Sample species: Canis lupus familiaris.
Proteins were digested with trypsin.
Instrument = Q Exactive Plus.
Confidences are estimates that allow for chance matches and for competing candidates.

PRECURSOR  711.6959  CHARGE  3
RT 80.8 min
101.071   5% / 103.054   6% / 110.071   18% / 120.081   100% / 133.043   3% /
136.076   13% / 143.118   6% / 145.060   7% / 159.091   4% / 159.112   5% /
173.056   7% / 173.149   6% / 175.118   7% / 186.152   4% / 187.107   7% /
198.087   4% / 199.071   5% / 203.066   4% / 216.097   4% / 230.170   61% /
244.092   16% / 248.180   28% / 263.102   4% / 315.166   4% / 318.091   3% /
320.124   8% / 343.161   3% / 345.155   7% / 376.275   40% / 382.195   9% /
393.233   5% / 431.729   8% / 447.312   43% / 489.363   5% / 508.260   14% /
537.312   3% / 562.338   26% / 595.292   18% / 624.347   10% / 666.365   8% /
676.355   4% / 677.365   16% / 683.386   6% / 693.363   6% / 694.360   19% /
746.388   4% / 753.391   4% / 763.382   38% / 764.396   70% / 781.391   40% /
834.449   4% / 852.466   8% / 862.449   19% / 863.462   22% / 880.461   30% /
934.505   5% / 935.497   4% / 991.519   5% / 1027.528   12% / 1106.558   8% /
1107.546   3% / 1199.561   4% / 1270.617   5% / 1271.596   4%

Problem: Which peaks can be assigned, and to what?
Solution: y1 at 376.275, y2 at 447.312, y3 at 562.338, y4 at 677.365, y5 at 764.396, y6 at 863.462, y7 at 934.505, y8 at 991.519, y9 at 1106.558, b1 at 393.233, b2 at 508.260, b3 at 595.292, b4 at 694.360, b5 at 781.391, b6 at 880.461, b7 at 1027.528, b10 at 1270.617, y5-H2O at 746.388, b4-H2O at 676.355, b5-H2O at 763.382, b6-H2O at 862.449, a4 at 666.365, a6 at 852.466, int(N[Deamidated]G-CO) at 145.060, int(SV-CO) at 159.112, int(N[Deamidated]G) at 173.056, int(SV) at 187.107, int(DS) at 203.066, int(N[Deamidated]GA) at 244.092, int(FN[Deamidated]) at 263.102, int(GAVS) at 315.166, int(SDD) at 318.091, int(FN[Deamidated]G) at 320.124, int(N[Deamidated]GAV) at 343.161, immonium F at 120.081, immonium Y at 136.076, whole tag at 230.170

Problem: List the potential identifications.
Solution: [TMT6plex]-YDSVSVFN[Deamidated]GAVSDDAK[TMT6plex]
Probability: 99%